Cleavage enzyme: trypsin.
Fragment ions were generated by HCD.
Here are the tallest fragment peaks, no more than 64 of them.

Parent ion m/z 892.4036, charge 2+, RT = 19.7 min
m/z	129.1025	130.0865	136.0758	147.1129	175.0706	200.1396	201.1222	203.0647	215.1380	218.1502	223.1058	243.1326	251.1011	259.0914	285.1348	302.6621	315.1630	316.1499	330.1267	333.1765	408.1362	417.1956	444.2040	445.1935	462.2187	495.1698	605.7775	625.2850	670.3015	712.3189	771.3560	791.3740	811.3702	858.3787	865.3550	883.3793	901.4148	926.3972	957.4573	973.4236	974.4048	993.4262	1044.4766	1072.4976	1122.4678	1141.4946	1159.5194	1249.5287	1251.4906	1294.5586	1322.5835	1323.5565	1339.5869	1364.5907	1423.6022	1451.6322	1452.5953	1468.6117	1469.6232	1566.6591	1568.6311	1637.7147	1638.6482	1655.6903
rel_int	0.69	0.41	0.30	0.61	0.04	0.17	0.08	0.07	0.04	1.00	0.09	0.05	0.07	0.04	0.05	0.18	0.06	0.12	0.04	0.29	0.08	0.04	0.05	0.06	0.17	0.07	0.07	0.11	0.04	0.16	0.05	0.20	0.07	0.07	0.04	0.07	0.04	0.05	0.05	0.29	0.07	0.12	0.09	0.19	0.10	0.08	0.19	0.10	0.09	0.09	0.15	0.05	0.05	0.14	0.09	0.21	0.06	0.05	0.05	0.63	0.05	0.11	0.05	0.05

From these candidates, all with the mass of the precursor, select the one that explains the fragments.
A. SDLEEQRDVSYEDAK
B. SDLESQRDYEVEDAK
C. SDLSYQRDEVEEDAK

A.

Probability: 99%
Peak labels: {"218.1502": "y2", "129.1025": "y1-18", "1566.6591": "b13", "147.1129": "y1", "130.0865": "y1-17", "136.0758": "imm Y", "333.1765": "y3", "973.4236": "b8", "1451.6322": "b12", "791.3740": "y13^2", "1072.4976": "b9", "1159.5194": "b10", "462.2187": "y4", "200.1396": "y2-18", "712.3189": "y6", "1322.5835": "b11", "316.1499": "b3", "1637.7147": "b14", "625.2850": "y5", "223.1058": "int(SY-28)", "1141.4946": "b10-18", "201.1222": "y2-17", "203.0647": "b2", "251.1011": "int(SY)", "605.7775": "y10^2", "811.3702": "y7", "858.3787": "b7", "495.1698": "int(SYED)", "315.1630": "y3-18", "445.1935": "b4", "444.2040": "y4-18", "1339.5869": "y11", "243.1326": "int(LE)", "926.3972": "y8", "670.3015": "y11^2", "215.1380": "int(LE-28)", "259.0914": "int(EE)", "175.0706": "a2", "417.1956": "a4"}